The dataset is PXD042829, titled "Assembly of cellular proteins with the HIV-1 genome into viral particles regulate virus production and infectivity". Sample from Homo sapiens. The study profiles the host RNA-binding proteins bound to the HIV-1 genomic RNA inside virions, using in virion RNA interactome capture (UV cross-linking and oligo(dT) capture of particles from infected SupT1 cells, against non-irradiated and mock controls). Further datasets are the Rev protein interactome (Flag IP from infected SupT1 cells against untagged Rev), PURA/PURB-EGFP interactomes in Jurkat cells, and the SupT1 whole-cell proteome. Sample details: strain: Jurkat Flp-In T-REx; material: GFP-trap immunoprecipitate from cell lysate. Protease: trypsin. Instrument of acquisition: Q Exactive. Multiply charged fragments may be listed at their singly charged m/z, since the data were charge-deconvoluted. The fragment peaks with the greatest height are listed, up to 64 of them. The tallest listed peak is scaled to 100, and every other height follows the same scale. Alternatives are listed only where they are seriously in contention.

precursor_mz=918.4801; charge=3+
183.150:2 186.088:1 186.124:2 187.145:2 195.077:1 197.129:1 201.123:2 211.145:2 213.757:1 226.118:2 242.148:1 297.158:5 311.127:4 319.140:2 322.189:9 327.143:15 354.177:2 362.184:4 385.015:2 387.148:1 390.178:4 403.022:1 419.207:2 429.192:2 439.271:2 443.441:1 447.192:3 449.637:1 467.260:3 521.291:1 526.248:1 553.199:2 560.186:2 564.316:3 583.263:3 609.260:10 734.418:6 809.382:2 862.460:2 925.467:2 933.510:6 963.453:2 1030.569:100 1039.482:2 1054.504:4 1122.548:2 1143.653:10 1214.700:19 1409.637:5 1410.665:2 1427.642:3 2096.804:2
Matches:
1. GGFGAGPGPGGLQSGQTIALPAQGLIEFR (very likely)
Chemical formula: C123H193N35O37; Backbone bonds with an ion: 12 of 28; Taxon: Homo sapiens; Order not fixed by the main ion series: G1-G4, P7-L12, Q13-I18, A22-Q23, G24-L25, F28-R29
Fragment annotation: 183.15 (int LP-CO) | 186.09 (int GQ) | 211.15 (int LP) | 226.12 (y3++) | 242.15 (int LQ) | 297.16 (int PAQ) | 319.14 (b4+) | 322.19 (y2+) | 354.18 (int PAQG) | 362.18 (a5+) | 390.18 (b5+) | 419.21 (a6+) | 429.19 (b6-H2O+) | 447.19 (b6+) | 467.26 (y8++) | 526.25 (b7-H2O+) | 564.32 (y4+) | 583.26 (b8-H2O+) | 734.42 (y6+) | 925.47 (b12+) | 933.51 (y8+) | 1030.57 (y9+) | 1122.55 (b14-H2O+) | 1143.65 (y10+) | 1214.70 (y11+) | 1409.64 (b17-NH3+)